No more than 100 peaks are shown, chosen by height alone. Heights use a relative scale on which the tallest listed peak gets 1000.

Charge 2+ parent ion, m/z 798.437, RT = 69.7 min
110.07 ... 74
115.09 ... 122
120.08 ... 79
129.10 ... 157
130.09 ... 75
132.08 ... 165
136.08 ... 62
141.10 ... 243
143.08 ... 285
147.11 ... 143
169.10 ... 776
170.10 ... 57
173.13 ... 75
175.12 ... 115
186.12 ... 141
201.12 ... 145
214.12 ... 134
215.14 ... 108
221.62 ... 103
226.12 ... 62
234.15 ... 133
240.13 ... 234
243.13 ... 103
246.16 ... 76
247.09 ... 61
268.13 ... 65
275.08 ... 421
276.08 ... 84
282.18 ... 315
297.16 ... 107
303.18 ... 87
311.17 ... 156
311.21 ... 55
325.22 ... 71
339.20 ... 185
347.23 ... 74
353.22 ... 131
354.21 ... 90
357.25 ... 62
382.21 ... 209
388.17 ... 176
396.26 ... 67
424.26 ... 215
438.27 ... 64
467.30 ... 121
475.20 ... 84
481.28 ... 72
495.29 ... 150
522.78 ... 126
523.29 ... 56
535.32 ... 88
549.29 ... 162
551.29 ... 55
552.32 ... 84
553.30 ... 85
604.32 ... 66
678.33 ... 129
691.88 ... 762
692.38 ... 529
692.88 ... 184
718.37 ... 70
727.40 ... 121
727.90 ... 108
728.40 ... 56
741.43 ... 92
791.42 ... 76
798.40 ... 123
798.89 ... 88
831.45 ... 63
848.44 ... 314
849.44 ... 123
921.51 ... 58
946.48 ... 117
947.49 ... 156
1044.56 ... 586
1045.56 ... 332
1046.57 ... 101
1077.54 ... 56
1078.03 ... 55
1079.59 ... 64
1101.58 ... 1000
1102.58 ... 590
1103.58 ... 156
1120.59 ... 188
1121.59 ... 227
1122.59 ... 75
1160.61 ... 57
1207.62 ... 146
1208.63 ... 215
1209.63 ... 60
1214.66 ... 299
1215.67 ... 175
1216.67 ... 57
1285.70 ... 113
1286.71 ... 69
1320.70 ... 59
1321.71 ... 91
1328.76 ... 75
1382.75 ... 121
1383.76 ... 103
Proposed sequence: AAAPALGPVGLESDLSK (99%)
Calculated mass: 1594.8566 Da
Intensity explained: 70%
Source protein: Rho GTPase-activating protein 27 (ARHGAP27, Q6ZUM4)
Taxon: Homo sapiens
Explained peaks: [(115.09, "a2"), (129.10, "y1-H2O"), (130.09, "y1-NH3"), (141.10, "internal-AP-CO"), (143.08, "b2"), (147.11, "y1"), (169.10, "internal-AP"), (170.10, "internal-AP M+1"), (173.13, "internal-LS-CO"), (186.12, "a3"), (201.12, "internal-LS"), (214.12, "b3"), (215.14, "internal-LE-CO"), (234.15, "y2"), (240.13, "internal-AAP"), (243.13, "internal-LE"), (282.18, "internal-PAL"), (311.17, "b4"), (339.20, "internal-PALG"), (347.23, "y3"), (353.22, "internal-APAL"), (354.21, "a5"), (382.21, "b5"), (467.30, "a6"), (495.29, "b6"), (522.78, "y10 2+"), (523.29, "y10 2+ M+1"), (535.32, "internal-PALGPV"), (549.29, "y5"), (551.29, "y11 2+"), (552.32, "b7"), (678.33, "y6"), (691.88, "y14 2+"), (692.38, "y14 2+ M+1"), (692.88, "y14 2+ M+2"), (727.40, "y15 2+"), (727.90, "y15 2+ M+1"), (728.40, "y15 2+ M+2"), (791.42, "y7"), (848.44, "y8"), (849.44, "y8 M+1"), (1044.56, "y10"), (1045.56, "y10 M+1"), (1046.57, "y10 M+2"), (1101.58, "y11"), (1102.58, "y11 M+1"), (1103.58, "y11 M+2"), (1214.66, "y12"), (1215.67, "y12 M+1"), (1216.67, "y12 M+2"), (1285.70, "y13"), (1286.71, "y13 M+1"), (1382.75, "y14"), (1383.76, "y14 M+1")]

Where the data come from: The sample is from Homo sapiens. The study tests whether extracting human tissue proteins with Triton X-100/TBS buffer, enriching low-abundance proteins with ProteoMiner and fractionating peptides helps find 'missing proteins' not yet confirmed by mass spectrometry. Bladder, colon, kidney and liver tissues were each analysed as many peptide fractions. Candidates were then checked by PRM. Conditions of this sample: material: bladder tissue; method: LC-MS/MS, Q Exactive HF. The spectra were recorded with HCD fragmentation.